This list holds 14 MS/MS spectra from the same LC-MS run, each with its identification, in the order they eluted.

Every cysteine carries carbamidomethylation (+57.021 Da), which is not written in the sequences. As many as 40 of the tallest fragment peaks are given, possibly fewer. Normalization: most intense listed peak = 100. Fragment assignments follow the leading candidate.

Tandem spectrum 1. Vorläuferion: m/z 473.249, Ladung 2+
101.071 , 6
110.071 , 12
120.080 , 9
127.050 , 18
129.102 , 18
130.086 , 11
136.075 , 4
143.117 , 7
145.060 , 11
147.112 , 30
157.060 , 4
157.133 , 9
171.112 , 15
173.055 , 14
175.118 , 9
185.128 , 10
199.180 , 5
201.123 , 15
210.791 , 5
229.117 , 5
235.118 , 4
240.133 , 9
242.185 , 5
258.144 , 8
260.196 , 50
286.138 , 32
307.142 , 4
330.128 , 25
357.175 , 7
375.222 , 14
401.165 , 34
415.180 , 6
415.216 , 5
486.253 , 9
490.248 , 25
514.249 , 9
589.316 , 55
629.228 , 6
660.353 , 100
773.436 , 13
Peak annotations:
147.112 → y1 +K
260.196 → y2 +I
375.222 → y3 +D
490.248 → y4 +D
589.316 → y5 +V
660.353 → y6 +A
773.436 → y7 +I
173.055 → b2 +GD
286.138 → b3 +I
357.175 → b4 +A
129.102 → y1-H2O
130.086 → y1-NH3
242.185 → y2-H2O
145.060 → a2
258.144 → a3
143.117 → AV-CO internal
157.133 → IA-CO internal
171.112 → AV internal
185.128 → IA internal
201.123 → DI-CO internal
229.117 → DI internal
330.128 → VDD internal
401.165 → AVDD internal
Proposed peptide: GDIAVDDIK
Est. probability: 0.99
Chemical formula: C40H68N10O16
Intensity explained: 80%
Protein match: Metalloendopeptidase (LOC116294079, A0A6P8HM97)
Measured neutral mass: 944.483 Da

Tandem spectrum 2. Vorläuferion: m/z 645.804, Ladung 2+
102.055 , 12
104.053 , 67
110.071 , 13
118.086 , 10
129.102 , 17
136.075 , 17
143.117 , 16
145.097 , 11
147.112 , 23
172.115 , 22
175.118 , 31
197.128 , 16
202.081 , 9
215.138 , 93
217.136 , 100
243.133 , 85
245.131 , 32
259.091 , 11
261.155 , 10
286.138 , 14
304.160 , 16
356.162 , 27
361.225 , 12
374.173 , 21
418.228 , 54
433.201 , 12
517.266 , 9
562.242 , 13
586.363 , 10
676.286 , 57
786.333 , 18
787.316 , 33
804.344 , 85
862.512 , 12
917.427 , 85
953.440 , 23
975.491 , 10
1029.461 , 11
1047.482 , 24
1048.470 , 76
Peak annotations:
175.118 → y1 +R
304.160 → y2 +E
433.201 → y3 +E
562.242 → y4 +E
676.286 → y5 +N
804.344 → y6 +Q
917.427 → y7 +L
1048.470 → y8 +M
243.133 → b2 +EL
374.173 → b3 +M
786.333 → y6-H2O
787.316 → y6-NH3
356.162 → b3-H2O
102.055 → a1
215.138 → a2
217.136 → LM-CO internal
245.131 → LM internal
259.091 → EE internal
104.053 → M immonium
Proposed peptide: ELMLQNEEER
Est. probability: 0.99
Chemical formula: C52H87N15O21S
Intensity explained: 72%
Protein match: Myosin-10-like (LOC116307794, A0A6P8J216)
Measured neutral mass: 1289.593 Da

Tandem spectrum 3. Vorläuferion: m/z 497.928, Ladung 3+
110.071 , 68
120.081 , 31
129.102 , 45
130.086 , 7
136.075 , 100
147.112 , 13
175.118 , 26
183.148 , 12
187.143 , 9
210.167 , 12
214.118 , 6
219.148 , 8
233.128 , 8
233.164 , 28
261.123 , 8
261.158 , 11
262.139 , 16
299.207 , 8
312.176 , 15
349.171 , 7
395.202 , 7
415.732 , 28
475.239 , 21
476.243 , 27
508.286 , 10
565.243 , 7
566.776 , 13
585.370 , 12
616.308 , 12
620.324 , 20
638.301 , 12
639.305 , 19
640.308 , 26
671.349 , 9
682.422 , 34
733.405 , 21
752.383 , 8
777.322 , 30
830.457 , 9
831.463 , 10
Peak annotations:
147.112 → y1 +K
262.139 → y2 +D
565.243 → y5 +TSD
777.322 → y7 +PD
566.776 → y11²⁺
616.308 → y12²⁺ +V
261.158 → b2 +IF
129.102 → y1-H2O
130.086 → y1-NH3
233.164 → a2
214.118 → VGG internal
299.207 → GLK internal
120.081 → F immonium
Proposed peptide: IFVGGLKPDTSDDK
Est. probability: 0.90
Chemical formula: C66H106N16O23
Intensity explained: 29%
Protein match: Heterogeneous nuclear ribonucleoprotein D-like isoform X1 (LOC116293308, A0A6P8HNI8)
Measured neutral mass: 1490.762 Da

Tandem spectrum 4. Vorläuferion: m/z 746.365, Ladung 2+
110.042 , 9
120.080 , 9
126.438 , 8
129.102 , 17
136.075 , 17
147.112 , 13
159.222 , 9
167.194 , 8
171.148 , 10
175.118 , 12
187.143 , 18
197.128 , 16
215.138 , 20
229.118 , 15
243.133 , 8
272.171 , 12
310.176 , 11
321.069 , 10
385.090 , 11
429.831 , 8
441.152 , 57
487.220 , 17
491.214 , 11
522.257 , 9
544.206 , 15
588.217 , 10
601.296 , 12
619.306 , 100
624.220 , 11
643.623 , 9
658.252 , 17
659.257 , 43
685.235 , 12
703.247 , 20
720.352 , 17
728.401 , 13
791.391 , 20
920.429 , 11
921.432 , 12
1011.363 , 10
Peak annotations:
147.112 → y1 +K
310.176 → y2 +Y
522.257 → y4 +PD
619.306 → y5 +P
720.352 → y6 +T
791.391 → y7 +A
920.429 → y8 +E
215.138 → b2 +LT
129.102 → y1-H2O
601.296 → y5-H2O
197.128 → b2-H2O
187.143 → a2
136.075 → Y immonium
921.432 → y8 isotope
Proposed peptide: LTEDLEATPPDYK
Est. probability: 0.99
Chemical formula: C66H102N14O25
Intensity explained: 44%
Measured neutral mass: 1490.715 Da

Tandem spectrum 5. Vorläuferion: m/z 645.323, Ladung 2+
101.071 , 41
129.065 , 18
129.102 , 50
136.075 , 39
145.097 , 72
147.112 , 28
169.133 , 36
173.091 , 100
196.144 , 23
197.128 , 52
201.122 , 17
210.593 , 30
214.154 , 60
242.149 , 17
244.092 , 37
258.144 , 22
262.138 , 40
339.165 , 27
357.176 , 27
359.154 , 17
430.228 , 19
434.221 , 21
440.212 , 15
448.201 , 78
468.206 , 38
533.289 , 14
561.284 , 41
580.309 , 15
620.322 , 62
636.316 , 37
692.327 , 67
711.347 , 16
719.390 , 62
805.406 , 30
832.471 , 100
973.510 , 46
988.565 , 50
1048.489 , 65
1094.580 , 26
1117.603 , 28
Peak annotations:
147.112 → y1 +K
262.138 → y2 +D
448.201 → y4 +GE
561.284 → y5 +I
692.327 → y6 +M
805.406 → y7 +I
1048.489 → y9 +NE
242.149 → b2 +QI
129.102 → y1-H2O
339.165 → b3-NH3
468.206 → b4-NH3
580.309 → b5-H2O
711.347 → b6-H2O
101.071 → a1
214.154 → a2
636.316 → precursor-H2O²⁺
357.176 → INE internal
Proposed peptide: QINEIMIGEDK
Est. probability: 0.99
Chemical formula: C54H92N14O20S
Intensity explained: 43%
Protein match: T-complex protein 1 subunit beta (LOC116289398, A0A6P8HHW9)
Measured neutral mass: 1288.631 Da
Likely interfering peptide: TAEGVIVSVESAK/2 at m/z 645.35, with b2 173.091, b4 359.154, y4 434.221, y5 533.289, y6 620.322, y7 719.390, y8 832.471, y10 988.565, y11 1117.603

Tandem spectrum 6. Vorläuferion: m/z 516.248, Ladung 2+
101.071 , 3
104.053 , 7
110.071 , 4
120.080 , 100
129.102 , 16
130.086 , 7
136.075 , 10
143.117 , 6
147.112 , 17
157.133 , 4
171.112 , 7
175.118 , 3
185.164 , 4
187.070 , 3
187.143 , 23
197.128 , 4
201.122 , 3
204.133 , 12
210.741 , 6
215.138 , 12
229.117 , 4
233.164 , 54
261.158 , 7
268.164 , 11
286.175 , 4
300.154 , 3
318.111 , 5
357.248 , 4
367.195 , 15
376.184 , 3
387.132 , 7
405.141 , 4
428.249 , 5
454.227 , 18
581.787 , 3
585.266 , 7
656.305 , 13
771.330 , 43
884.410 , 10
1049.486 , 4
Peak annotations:
147.112 → y1 +K
204.133 → y2 +G
367.195 → y3 +Y
454.227 → y4 +S
585.266 → y5 +M
656.305 → y6 +A
771.330 → y7 +D
884.410 → y8 +L
261.158 → b2 +FL
376.184 → b3 +D
129.102 → y1-H2O
130.086 → y1-NH3
233.164 → a2
187.070 → DA internal
201.122 → LD-CO internal
229.117 → LD internal
300.154 → LDA internal
318.111 → DAM internal
405.141 → DAMS internal
104.053 → M immonium
120.080 → F immonium
136.075 → Y immonium
Proposed peptide: FLDAMSYGK
Est. probability: 0.99
Chemical formula: C47H70N10O14S
Intensity explained: 76%
Protein match: Beta-hexosaminidase (LOC116287940, A0A6P8HD84)
Measured neutral mass: 1030.481 Da

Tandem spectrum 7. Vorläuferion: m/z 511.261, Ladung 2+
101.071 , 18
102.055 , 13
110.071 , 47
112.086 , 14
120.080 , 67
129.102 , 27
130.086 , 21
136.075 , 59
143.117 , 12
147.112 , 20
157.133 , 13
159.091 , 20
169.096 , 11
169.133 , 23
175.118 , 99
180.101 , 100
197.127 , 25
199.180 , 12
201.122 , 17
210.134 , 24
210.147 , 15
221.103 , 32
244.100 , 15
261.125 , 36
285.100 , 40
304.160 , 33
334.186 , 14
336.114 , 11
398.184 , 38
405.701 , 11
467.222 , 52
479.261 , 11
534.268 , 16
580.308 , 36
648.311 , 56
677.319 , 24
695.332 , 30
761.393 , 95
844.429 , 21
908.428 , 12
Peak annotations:
175.118 → y1 +R
534.268 → y4 +MLD
648.311 → y5 +N
761.393 → y6 +I
908.428 → y7 +M[Oxidation]
261.125 → b2 +LM[Oxidation]
844.429 → y7-CH4SO
197.127 → b2-CH4SO
479.261 → precursor-CH4SO²⁺
112.086 → R-NH3 immonium
Proposed peptide: LM[Oxidation]INMLDR
Est. probability: 0.99
Chemical formula: C42H76N12O13S2
Intensity explained: 31%
Protein match: Sorcin-like isoform X1 (LOC116305206, A0A6P8IVC6)
Measured neutral mass: 1020.507 Da

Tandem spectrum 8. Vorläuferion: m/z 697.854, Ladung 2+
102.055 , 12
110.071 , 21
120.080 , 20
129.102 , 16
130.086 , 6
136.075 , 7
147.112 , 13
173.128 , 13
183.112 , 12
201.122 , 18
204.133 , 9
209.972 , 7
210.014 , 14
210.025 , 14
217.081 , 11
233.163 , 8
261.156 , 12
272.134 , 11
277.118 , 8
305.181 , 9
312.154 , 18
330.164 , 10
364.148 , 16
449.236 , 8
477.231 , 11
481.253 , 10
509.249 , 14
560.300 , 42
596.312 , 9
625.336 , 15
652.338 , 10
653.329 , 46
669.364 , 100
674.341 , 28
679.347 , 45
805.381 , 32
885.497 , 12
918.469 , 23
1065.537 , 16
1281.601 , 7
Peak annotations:
147.112 → y1 +K
261.156 → y2 +N
560.300 → y5 +PTT
674.341 → y6 +N
805.381 → y7 +M
918.469 → y8 +L
1065.537 → y9 +F
1281.601 → y11 +SE
201.122 → b2 +LS
330.164 → b3 +E
477.231 → b4 +F
129.102 → y1-H2O
130.086 → y1-NH3
183.112 → b2-H2O
312.154 → b3-H2O
173.128 → a2
449.236 → a4
364.148 → SEF internal
102.055 → E immonium
120.080 → F immonium
Proposed peptide: LSEFLMNPTTNK
Est. probability: 0.99
Chemical formula: C61H99N15O20S
Intensity explained: 47%
Protein match: Oligomycin sensitivity conferral protein (LOC116305289, A0A6P8IVB4)
Measured neutral mass: 1393.693 Da

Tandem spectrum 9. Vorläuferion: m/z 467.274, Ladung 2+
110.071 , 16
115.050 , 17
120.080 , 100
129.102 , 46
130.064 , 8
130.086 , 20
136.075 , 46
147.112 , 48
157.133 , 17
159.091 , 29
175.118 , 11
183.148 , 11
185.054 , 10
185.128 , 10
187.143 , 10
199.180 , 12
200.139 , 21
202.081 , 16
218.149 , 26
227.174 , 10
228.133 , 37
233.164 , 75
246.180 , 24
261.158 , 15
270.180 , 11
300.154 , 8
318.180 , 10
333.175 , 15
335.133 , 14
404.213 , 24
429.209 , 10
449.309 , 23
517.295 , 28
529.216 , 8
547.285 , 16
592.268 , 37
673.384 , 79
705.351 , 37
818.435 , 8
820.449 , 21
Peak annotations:
147.112 → y1 +K
218.149 → y2 +A
333.175 → y3 +D
404.213 → y4 +A
517.295 → y5 +L
673.384 → y7 +GV
820.449 → y8 +F
261.158 → b2 +LF
318.180 → b3 +G
129.102 → y1-H2O
130.086 → y1-NH3
200.139 → y2-H2O
233.164 → a2
157.133 → LA-CO internal
185.128 → LA internal
270.180 → GVL internal
300.154 → LAD internal
120.080 → F immonium
Proposed peptide: LFGVLADAK
Est. probability: 0.99
Chemical formula: C44H72N10O12
Intensity explained: 58%
Protein match: Apoptosis inhibitor 5-like (LOC116306819, A0A6P8J5X7)
Measured neutral mass: 932.533 Da

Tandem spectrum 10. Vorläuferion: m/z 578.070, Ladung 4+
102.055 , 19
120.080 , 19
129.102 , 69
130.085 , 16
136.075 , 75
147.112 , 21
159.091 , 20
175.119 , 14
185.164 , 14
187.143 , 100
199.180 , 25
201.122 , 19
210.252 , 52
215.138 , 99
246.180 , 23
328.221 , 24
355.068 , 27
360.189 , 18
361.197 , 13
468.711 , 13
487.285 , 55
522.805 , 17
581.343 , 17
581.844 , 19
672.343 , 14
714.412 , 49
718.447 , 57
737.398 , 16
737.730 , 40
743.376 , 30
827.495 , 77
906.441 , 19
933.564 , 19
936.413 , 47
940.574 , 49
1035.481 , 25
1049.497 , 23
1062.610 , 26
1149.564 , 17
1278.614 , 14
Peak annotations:
147.112 → y1 +K
246.180 → y2 +V
718.447 → y6
933.564 → y8 +SK
1062.610 → y9 +E
581.343 → y10²⁺ +V
737.398 → y19³⁺
672.343 → b6
743.376 → b7 +A
906.441 → b8 +Y
1035.481 → b9 +E
130.085 → y1-NH3
522.805 → y9-H2O²⁺
129.102 → a2
360.189 → PYV internal
361.197 → GFR internal
102.055 → E immonium
120.080 → F immonium
136.075 → Y immonium
581.844 → y10²⁺ isotope
737.730 → y19³⁺ isotope
Proposed peptide: VGFRPDAYEIVESKPYVIVK
Est. probability: 0.99
Chemical formula: C109H169N25O30
Intensity explained: 44%
Protein match: Uncharacterized protein LOC116303960 (LOC116303960, A0A6P8IT64)
Measured neutral mass: 2308.251 Da

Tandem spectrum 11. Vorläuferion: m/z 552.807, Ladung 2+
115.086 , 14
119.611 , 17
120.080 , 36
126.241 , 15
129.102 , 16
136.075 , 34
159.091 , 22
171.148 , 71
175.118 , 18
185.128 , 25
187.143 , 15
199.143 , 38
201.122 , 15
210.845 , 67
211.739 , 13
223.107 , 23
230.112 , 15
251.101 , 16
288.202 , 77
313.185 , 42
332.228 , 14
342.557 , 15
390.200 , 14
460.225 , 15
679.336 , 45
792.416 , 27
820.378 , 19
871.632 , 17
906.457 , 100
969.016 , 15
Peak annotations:
175.118 → y1 +R
288.202 → y2 +L
679.336 → y5 +FED
792.416 → y6 +L
906.457 → y7 +N
199.143 → b2 +VV
313.185 → b3 +N
171.148 → a2
390.200 → LFE internal
120.080 → F immonium
Proposed peptide: VVNLFEDLR
Est. probability: 0.99
Chemical formula: C50H81N13O15
Intensity explained: 54%
Protein match: Dystrophin-like (LOC116295253, A0A6P8HTY3)
Measured neutral mass: 1103.599 Da

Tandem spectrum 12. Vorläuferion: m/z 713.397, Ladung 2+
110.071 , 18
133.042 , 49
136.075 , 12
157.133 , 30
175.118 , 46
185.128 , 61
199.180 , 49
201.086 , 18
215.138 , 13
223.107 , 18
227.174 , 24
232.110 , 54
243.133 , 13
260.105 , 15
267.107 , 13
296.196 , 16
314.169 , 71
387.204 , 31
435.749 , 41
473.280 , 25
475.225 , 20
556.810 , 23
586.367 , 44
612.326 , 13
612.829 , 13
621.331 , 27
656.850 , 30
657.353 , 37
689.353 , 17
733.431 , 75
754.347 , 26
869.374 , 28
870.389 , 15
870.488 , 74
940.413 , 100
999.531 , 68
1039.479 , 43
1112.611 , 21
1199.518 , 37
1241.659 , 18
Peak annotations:
175.118 → y1 +R
473.280 → y4 +NLA
586.367 → y5 +L
733.431 → y6 +F
870.488 → y7 +H
435.749 → y7²⁺
999.531 → y8 +E
1112.611 → y9 +L
556.810 → y9²⁺
1241.659 → y10 +E
621.331 → y10²⁺
656.850 → y11²⁺ +A
185.128 → b2 +IA
314.169 → b3 +E
612.326 → y10-H2O²⁺
157.133 → a2
201.086 → AE internal
215.138 → EL-CO internal
243.133 → EL internal
267.107 → EH internal
110.071 → H immonium
612.829 → y10-H2O²⁺ isotope
657.353 → y11²⁺ isotope
Proposed peptide: IAELEHFLNLAR
Est. probability: 0.99
Chemical formula: C65H104N18O18
Intensity explained: 59%
Protein match: Major antigen-like (LOC116302485, A0A6P8ILG1)
Measured neutral mass: 1424.779 Da

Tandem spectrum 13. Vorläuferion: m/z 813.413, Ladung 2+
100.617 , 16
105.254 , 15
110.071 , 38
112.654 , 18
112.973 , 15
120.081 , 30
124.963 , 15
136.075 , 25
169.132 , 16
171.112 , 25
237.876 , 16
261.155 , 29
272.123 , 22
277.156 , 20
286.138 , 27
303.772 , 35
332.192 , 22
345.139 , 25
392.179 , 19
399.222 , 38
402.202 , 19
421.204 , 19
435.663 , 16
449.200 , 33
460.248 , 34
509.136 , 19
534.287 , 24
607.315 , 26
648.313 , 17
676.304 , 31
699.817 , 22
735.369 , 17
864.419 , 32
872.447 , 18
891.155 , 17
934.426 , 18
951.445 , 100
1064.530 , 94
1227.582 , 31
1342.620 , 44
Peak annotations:
261.155 → y2 +NK
332.192 → y3 +A
460.248 → y4 +Q
607.315 → y5 +F
735.369 → y6 +Q
864.419 → y7 +E
951.445 → y8 +S
1064.530 → y9 +L
1227.582 → y10 +Y
1342.620 → y11 +D
171.112 → b2 +IG
399.222 → b4 +LD
934.426 → y8-NH3
286.138 → GLD internal
345.139 → SEQ internal
392.179 → LDY internal
449.200 → GLDY internal
120.081 → F immonium
136.075 → Y immonium
Proposed peptide: IGLDYLSEQFQANK
Est. probability: 0.99
Chemical formula: C73H112N18O24
Intensity explained: 61%
Protein match: Uncharacterized protein LOC116288165 isoform X1 (LOC116288165, A0A6P8HDY0)
Measured neutral mass: 1624.811 Da

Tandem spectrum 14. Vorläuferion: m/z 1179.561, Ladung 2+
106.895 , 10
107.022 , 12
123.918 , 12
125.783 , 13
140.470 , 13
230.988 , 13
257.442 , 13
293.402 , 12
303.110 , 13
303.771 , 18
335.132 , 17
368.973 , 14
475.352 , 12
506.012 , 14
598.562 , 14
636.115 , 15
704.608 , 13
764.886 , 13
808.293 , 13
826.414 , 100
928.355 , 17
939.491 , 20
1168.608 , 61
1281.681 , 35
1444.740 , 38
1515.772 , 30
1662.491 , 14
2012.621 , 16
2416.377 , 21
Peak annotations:
826.414 → y8
939.491 → y9 +I
1168.608 → y11 +TQ
1281.681 → y12 +I
1444.740 → y13 +Y
1515.772 → y14 +A
303.110 → b3 +MNG
335.132 → NGY internal
Proposed peptide: MNGYYDVAYITQIPSQAGNPR
Est. probability: 0.90
Chemical formula: C104H156N28O33S
Intensity explained: 52%
Protein match: LOW QUALITY PROTEIN: scavenger receptor cysteine-rich domain superfamily protein-like (LOC116287676, A0A6P8H440)
Measured neutral mass: 2357.107 Da

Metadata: Species: Actinia fragacea. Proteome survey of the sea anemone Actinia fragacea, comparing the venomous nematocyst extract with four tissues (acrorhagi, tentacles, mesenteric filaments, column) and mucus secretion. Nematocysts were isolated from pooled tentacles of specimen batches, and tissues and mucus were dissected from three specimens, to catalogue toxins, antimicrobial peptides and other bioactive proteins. The protease used was trypsin. Acquisition instrument: Q Exactive HF.